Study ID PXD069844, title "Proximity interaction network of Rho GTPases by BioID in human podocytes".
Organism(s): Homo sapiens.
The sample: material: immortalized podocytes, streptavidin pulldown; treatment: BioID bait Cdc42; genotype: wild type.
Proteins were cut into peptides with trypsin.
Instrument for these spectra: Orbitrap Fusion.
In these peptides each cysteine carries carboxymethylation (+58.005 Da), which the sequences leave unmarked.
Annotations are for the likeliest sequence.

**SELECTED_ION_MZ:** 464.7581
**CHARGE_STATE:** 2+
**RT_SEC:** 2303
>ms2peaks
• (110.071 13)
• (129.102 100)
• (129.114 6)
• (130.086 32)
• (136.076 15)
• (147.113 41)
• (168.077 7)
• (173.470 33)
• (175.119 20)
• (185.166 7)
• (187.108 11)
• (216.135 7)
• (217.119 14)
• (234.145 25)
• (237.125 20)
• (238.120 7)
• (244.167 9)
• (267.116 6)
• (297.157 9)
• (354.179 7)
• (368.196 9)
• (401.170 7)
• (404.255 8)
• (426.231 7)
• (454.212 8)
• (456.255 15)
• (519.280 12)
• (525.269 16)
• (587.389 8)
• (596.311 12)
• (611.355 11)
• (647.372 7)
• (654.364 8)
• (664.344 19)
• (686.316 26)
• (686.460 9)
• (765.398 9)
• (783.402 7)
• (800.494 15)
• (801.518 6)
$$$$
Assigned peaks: 147.113 -> y1+ +K, 234.145 -> y2+ +S, 404.255 -> y4+ +AV, 519.280 -> y5+ +D, 647.372 -> y6+ +K, 525.269 -> b5+, 596.311 -> b6+ +A, 129.102 -> y1-H2O+, 130.086 -> y1-NH3+, 216.135 -> y2-H2O+, 217.119 -> y2-NH3+
Peptide: [Gln->pyro-Glu]-QAVKDAVSK
Confidence: 99%
Precursor mass error: -1.0 ppm
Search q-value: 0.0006
Taxon: Homo sapiens
Stretches of unproven order: Q1-V3